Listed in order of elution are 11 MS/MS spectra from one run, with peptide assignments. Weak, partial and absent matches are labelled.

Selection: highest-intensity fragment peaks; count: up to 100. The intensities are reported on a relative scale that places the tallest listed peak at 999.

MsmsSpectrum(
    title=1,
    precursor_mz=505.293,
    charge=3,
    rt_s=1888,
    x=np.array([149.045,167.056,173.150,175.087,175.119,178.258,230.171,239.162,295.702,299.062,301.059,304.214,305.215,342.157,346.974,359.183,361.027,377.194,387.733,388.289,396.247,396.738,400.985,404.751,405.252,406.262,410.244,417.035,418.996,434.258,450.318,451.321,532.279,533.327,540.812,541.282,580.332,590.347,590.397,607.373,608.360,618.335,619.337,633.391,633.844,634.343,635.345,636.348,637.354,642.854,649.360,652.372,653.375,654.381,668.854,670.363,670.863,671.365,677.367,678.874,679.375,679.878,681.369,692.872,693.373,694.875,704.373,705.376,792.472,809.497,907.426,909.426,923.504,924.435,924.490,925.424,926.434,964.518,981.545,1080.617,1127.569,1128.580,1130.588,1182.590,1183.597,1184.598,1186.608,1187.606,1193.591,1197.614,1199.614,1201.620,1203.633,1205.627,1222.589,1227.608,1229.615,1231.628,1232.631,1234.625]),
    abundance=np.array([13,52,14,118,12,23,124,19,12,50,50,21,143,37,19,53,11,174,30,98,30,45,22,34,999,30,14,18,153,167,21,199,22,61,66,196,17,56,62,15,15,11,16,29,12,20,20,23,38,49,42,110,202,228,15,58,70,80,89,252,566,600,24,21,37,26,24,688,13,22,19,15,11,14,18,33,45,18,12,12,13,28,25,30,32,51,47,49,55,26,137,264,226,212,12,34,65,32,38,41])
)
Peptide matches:
- [TMTpro]-EVGDW[Oxidation]RK[TMTpro] (good, 90%)
Explained intensity: 32% | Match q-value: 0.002
Fragment matches:
451.321,y1 +K[TMTpro]
304.214,y2^2 +R
809.497,y3 +W[Oxidation]
405.252,y3^2
981.545,y5 +GD
1080.617,y6 +V
540.812,y6^2
434.258,b1 +[TMTpro]-E
533.327,b2 +V
590.347,b3 +G
705.376,b4 +D
532.279,b6^2 +W[Oxidation]R
590.397,y2-NH3
295.702,y2-NH3^2
792.472,y3-NH3
396.738,y3-NH3^2
964.518,y5-NH3
406.262,a1
305.215,whole tag

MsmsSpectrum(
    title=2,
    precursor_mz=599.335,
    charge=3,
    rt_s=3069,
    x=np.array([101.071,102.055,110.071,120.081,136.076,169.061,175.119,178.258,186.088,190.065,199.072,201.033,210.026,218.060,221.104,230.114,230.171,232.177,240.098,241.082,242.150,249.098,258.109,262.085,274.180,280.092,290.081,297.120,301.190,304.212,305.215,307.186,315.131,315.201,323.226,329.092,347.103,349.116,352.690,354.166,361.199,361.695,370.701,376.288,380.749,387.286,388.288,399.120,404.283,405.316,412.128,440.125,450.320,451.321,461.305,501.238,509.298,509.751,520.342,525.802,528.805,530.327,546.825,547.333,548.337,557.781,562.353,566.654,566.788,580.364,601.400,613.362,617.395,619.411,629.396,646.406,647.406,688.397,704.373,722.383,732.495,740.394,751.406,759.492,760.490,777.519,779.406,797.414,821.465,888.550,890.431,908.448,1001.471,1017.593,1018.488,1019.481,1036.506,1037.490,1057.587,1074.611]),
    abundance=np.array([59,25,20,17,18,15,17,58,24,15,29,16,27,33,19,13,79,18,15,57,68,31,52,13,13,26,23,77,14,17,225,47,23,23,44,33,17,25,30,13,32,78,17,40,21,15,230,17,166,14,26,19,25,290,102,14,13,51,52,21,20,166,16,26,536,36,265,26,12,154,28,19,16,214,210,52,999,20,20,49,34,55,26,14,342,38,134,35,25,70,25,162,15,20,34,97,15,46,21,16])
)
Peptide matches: none found

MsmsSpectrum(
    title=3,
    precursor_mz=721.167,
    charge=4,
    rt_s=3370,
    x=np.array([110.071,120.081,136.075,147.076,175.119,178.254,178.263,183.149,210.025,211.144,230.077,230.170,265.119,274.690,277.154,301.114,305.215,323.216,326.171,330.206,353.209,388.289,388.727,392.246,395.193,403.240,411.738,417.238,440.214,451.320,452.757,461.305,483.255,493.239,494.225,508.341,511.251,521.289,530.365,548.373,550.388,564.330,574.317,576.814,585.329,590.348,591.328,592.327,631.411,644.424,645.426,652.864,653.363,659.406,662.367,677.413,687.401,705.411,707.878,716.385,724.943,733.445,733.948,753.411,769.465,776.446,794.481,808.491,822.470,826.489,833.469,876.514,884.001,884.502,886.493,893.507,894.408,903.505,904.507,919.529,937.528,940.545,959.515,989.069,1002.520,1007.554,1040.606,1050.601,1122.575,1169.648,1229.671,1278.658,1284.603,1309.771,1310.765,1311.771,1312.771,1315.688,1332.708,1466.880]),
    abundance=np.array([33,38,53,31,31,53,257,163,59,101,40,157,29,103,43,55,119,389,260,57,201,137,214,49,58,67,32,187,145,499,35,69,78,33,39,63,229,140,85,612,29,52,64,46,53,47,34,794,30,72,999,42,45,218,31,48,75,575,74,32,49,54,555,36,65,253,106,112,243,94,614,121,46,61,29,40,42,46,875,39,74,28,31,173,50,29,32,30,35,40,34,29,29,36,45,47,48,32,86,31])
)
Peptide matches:
- [TMTpro]-SEALAGAPLDNAPK[TMTpro]EYPPK[TMTpro] selected as M+1 (firm, 99%)
Explained intensity: 73% | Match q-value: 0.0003
Fragment matches:
451.320,y1 +K[TMTpro]
548.373,y2 +P
274.690,y2^2
645.426,y3 +P
323.216,y3^2
808.491,y4 +Y
937.528,y5 +E
1466.880,y7 +PK[TMTpro]
733.948,y7^2
769.465,y8^2 +A
826.489,y9^2 +N
884.001,y10^2 +D
940.545,y11^2 +L
989.069,y12^2 +P
392.246,b1 +[TMTpro]-S
521.289,b2 +E
592.327,b3 +A
705.411,b4 +L
776.446,b5 +A
833.469,b6 +G
904.507,b7 +A
1229.671,b10 +PLD
530.365,y2-H2O
919.529,y5-H2O
724.943,y7-H2O^2
574.317,b3-H2O
687.401,b4-H2O
886.493,b7-H2O
564.330,a3
677.413,a4
876.514,a7
183.149,int. PL-CO
211.144,int. PL
230.077,int. DN
301.114,int. DNA
326.171,int. PLD
440.214,int. PLDN
511.251,int. PLDNA
659.406,int. PK[TMTpro]E
822.470,int. PK[TMTpro]EY
136.075,Y immonium
305.215,whole tag
884.502,y10^2 iso1

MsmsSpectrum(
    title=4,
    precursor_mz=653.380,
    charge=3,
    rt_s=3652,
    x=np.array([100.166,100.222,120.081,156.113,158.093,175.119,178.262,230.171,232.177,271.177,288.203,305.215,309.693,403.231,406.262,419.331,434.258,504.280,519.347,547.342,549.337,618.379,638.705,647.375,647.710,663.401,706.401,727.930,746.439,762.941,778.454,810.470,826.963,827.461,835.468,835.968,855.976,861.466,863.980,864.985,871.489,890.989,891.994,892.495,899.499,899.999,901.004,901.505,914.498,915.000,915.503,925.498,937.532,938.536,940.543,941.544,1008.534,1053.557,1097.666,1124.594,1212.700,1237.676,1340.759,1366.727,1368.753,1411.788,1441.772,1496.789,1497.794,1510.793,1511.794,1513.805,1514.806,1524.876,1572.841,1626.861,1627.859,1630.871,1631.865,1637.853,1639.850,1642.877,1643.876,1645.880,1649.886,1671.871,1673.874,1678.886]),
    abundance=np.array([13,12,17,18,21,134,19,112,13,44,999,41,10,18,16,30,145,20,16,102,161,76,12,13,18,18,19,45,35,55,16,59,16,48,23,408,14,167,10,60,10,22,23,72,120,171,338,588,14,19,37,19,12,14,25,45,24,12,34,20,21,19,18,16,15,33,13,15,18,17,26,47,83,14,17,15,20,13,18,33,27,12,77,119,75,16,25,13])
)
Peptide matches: no confident match

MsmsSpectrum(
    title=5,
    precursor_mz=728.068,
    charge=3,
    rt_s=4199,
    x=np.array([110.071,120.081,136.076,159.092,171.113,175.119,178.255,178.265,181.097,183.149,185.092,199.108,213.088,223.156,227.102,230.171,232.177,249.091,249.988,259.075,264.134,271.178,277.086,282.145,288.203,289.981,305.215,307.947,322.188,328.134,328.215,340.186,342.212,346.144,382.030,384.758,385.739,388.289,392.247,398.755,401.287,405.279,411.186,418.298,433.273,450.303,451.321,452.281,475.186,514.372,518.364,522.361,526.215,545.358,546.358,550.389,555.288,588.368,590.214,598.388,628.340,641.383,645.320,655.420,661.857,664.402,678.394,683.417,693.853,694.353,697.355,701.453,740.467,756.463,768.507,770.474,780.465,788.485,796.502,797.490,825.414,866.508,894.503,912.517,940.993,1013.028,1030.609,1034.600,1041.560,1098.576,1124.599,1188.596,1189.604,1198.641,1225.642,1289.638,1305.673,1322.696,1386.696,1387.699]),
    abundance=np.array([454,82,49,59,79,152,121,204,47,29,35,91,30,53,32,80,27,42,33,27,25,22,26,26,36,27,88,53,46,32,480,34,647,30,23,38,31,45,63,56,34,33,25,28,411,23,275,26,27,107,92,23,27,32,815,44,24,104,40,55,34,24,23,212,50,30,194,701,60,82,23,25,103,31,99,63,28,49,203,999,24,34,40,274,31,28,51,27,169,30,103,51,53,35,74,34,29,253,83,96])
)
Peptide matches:
- [TMTpro]-QLHIPTM[Oxidation]EN[Deamidated]GPELILR (firm, 99%)
Explained intensity: 70% | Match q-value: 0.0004
Fragment matches:
175.119,y1 +R
288.203,y2 +L
401.287,y3 +I
514.372,y4 +L
740.467,y6 +PE
797.490,y7 +G
912.517,y8 +N[Deamidated]
1041.560,y9 +E
1188.596,y10 +M[Oxidation]
1289.638,y11 +T
645.320,y11^2
1386.696,y12 +P
693.853,y12^2
433.273,b1 +[TMTpro]-Q
546.358,b2 +L
683.417,b3 +H
342.212,b3^2
796.502,b4 +I
398.755,b4^2
271.178,y2-NH3
780.465,y7-NH3
894.503,y8-H2O
1124.599,y10-CH4SO
1225.642,y11-CH4SO
1322.696,y12-CH4SO
661.857,y12-CH4SO^2
405.279,a1
518.364,a2
655.420,a3
768.507,a4
171.113,int. PT-CO
181.097,int. PT-H2O
199.108,int. PT
227.102,int. PE
249.091,int. TM[Oxidation]
259.075,int. M[Oxidation]E-H2O
277.086,int. M[Oxidation]E
328.134,int. PTM[Oxidation]-H2O
340.186,int. PEL
346.144,int. PTM[Oxidation]
475.186,int. PTM[Oxidation]E
590.214,int. PTM[Oxidation]EN[Deamidated]
110.071,H immonium
305.215,whole tag
694.353,y12^2 iso1
1189.604,y10 iso1
1387.699,y12 iso1

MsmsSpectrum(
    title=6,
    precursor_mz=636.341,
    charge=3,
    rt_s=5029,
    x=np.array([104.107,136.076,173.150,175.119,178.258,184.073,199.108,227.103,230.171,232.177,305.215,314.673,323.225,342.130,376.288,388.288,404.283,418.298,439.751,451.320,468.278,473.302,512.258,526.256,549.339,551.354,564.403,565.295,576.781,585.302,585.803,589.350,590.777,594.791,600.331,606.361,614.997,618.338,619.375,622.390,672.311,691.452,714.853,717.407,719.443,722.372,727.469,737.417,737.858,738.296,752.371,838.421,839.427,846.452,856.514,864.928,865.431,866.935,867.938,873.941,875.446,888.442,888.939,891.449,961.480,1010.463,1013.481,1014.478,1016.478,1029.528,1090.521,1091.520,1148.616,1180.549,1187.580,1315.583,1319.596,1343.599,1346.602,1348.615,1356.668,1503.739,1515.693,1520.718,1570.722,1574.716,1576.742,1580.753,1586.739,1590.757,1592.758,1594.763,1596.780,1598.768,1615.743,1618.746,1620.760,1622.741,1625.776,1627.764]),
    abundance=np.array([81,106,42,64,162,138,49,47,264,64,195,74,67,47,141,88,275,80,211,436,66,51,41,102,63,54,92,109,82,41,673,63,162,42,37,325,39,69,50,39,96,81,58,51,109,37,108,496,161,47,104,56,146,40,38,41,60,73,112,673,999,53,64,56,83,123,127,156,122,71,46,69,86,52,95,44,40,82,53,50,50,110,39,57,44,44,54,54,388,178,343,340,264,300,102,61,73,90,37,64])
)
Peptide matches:
- [TMTpro]-VFADYEEYIK[TMTpro] with a sodium ion in place of a proton (+21.982 Da) (unlocalised) (good, 90%)
Fragment matches:
451.320,y1 +K[TMTpro]
564.403,y2 +I
727.469,y3 +Y
439.751,y4^2 +E[Cation:Na]
585.803,y6^2 +YE
1356.668,y8 +AD
1503.739,y9 +F
752.371,y9^2
404.283,b1 +[TMTpro]-V
551.354,b2 +F
622.390,b3 +A
737.417,b4 +D
1029.528,b6 +YE
1180.549,b7 +E[Cation:Na]
376.288,a1
136.076,Y immonium
305.215,whole tag

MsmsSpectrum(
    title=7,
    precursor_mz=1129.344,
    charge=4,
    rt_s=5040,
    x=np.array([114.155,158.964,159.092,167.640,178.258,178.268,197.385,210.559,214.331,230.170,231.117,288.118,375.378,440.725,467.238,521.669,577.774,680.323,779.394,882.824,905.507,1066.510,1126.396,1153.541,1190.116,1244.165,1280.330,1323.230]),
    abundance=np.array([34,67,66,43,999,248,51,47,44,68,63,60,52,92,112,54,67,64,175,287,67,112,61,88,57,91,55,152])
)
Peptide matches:
- [TMTpro]-MDEVTADSVTLSWEPPK[TMTpro]YDGGSSINNYIVEK[TMTpro]R selected as M+1 (tentative, 60%)
Fragment matches:
1323.230,y18^2
680.323,b3 +[TMTpro]-MDE
779.394,b4 +V
1066.510,b7 +TAD
1153.541,b8 +S
159.092,W immonium

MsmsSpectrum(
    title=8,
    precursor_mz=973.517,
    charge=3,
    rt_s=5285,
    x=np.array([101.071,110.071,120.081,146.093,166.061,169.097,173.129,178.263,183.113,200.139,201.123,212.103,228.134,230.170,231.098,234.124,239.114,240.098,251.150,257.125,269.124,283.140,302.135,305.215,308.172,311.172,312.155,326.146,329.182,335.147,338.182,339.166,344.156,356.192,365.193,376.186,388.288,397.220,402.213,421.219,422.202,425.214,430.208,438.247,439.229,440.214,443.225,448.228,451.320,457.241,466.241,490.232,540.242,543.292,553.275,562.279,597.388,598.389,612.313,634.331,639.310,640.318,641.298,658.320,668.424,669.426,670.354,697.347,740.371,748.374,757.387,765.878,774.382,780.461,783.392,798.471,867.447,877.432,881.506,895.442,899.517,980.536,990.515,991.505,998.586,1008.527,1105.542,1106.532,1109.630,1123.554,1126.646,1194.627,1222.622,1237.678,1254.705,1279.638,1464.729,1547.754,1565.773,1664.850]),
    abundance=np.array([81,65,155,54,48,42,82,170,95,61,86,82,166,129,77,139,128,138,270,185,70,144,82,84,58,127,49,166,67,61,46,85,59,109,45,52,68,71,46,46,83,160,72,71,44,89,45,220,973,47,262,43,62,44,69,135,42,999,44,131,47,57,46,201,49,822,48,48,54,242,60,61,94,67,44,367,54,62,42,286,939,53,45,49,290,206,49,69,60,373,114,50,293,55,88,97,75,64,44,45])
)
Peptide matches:
- LHGGTPANFLDVGGGATVQQVTEAFK[TMTpro] (firm, 99%)
Explained intensity: 80% | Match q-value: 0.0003
Fragment matches:
451.320,y1 +K[TMTpro]
598.389,y2 +F
669.426,y3 +A
798.471,y4 +E
899.517,y5 +T
998.586,y6 +V
1126.646,y7 +Q
1254.705,y8 +Q
251.150,b2 +LH
308.172,b3 +G
365.193,b4 +G
466.241,b5 +T
634.331,b7 +PA
748.374,b8 +N
895.442,b9 +F
448.228,b9^2
1008.527,b10 +L
1123.554,b11 +D
562.279,b11^2
1222.622,b12 +V
1279.638,b13 +G
697.347,b15^2 +GG
1464.729,b16 +A
1565.773,b17 +T
783.392,b17^2
1664.850,b18 +V
780.461,y4-H2O
881.506,y5-H2O
1237.678,y8-NH3
877.432,b9-H2O
990.515,b10-H2O
991.505,b10-NH3
1105.542,b11-H2O
1106.532,b11-NH3
553.275,b11-H2O^2
1547.754,b17-H2O
774.382,b17-H2O^2
438.247,a5
867.447,a9
980.536,a10
1194.627,a12
169.097,int. PA
173.129,int. TV-CO
183.113,int. TV-H2O
200.139,int. VQ-CO
201.123,int. TV
228.134,int. VQ
231.098,int. TE
257.125,int. QQ
283.140,int. PAN
302.135,int. TEA
311.172,int. TVQ-H2O
329.182,int. TVQ
356.192,int. VQQ
376.186,int. FLD
430.208,int. PANF
457.241,int. TVQQ
490.232,int. NFLD
543.292,int. PANFL
658.320,int. PANFLD
101.071,Q immonium
110.071,H immonium
120.081,F immonium
305.215,whole tag

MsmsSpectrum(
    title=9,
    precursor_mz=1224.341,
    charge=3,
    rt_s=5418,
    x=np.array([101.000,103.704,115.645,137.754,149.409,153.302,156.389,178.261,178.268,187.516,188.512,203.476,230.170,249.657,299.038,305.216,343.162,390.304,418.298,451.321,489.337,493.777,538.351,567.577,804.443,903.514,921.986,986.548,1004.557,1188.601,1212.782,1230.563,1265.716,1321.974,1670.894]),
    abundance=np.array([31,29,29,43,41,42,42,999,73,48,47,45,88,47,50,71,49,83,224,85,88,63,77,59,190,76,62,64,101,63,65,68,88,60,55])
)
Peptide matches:
- [TMTpro]-LAAEDVTFIGPDTHAIQAMGDK[TMTpro]IESK[TMTpro] selected as M+1 (good, 90%)
Explained intensity: 35% | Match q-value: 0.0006
Fragment matches:
451.321,y1 +K[TMTpro]
538.351,y2 +S
1212.782,y5 +K[TMTpro]IE
418.298,b1 +[TMTpro]-L
489.337,b2 +A
804.443,b5 +AED
903.514,b6 +V
1004.557,b7 +T
921.986,b15^2
986.548,b7-H2O
390.304,a1
305.216,whole tag

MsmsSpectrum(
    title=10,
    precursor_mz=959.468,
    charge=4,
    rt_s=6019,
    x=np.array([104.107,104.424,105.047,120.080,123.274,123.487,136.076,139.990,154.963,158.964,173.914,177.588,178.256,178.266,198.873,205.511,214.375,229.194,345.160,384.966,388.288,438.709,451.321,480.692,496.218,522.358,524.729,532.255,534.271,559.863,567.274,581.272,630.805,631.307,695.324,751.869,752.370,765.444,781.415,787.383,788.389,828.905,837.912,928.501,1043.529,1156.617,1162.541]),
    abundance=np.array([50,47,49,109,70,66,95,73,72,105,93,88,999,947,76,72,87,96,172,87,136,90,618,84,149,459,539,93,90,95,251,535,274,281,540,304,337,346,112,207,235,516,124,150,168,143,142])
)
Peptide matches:
- [TMTpro]-C[Carbamidomethyl]HQ[Ammonia-loss]YDGLVELATIC[Carbamidomethyl]ALC[Carbamidomethyl]NDSALDYNEAK[TMTpro] (fair, 70%)
Fragment matches:
451.321,y1 +K[TMTpro]
522.358,y2 +A
765.444,y4 +NE
928.501,y5 +Y
1043.529,y6 +D
1156.617,y7 +L
438.709,b4^2
496.218,b5^2 +D
524.729,b6^2 +G
581.272,b7^2 +L
630.805,b8^2 +V
695.324,b9^2 +E
751.869,b10^2 +L
787.383,b11^2 +A
837.912,b12^2 +T
828.905,b12-H2O^2
345.160,int. IC[Carbamidomethyl]A
136.076,Y immonium
631.307,b8^2 iso1
752.370,b10^2 iso1

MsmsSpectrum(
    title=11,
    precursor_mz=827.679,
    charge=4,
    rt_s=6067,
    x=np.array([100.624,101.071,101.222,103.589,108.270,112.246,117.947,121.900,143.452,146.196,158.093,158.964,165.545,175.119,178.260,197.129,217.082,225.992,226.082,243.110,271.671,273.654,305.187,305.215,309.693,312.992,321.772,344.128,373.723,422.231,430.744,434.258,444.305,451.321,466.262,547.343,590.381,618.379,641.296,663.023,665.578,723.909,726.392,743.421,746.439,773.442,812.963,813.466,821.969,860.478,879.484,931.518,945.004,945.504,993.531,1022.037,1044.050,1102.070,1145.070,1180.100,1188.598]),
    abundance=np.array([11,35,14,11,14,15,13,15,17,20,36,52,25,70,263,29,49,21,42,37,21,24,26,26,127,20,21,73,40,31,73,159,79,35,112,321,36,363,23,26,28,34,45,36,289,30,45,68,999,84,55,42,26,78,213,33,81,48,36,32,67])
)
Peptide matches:
- [TMTpro]-ELAQNASSDTPMDPVTFIQTLPSDLRR selected as M+1 (firm, 99%)
Explained intensity: 74% | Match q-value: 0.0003
Fragment matches:
175.119,y1 +R
444.305,y3 +LR
743.421,y6 +PSD
723.909,y12^2
773.442,y13^2 +V
821.969,y14^2 +P
879.484,y15^2 +D
945.004,y16^2 +M
993.531,y17^2 +P
1044.050,y18^2 +T
1188.598,y21^2 +SSD
434.258,b1 +[TMTpro]-E
547.343,b2 +L
618.379,b3 +A
746.439,b4 +Q
860.478,b5 +N
931.518,b6 +A
158.093,y1-NH3
726.392,y6-NH3
812.963,y14-H2O^2
590.381,a3
197.129,int. PV
217.082,int. DT
243.110,int. QN
344.128,int. PMD
641.296,int. PMDPVT
101.071,Q immonium
305.215,whole tag
813.466,y14-H2O^2 iso1
945.504,y16^2 iso1

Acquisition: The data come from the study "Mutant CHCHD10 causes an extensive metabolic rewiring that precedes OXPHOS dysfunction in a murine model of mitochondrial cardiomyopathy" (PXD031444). The biological source of the sample is Mus musculus. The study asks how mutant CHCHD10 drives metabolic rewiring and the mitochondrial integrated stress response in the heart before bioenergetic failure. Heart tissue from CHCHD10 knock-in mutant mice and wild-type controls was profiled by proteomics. Sample details: material: heart. The digestion used trypsin. These are HCD spectra acquired on Orbitrap Fusion Lumos.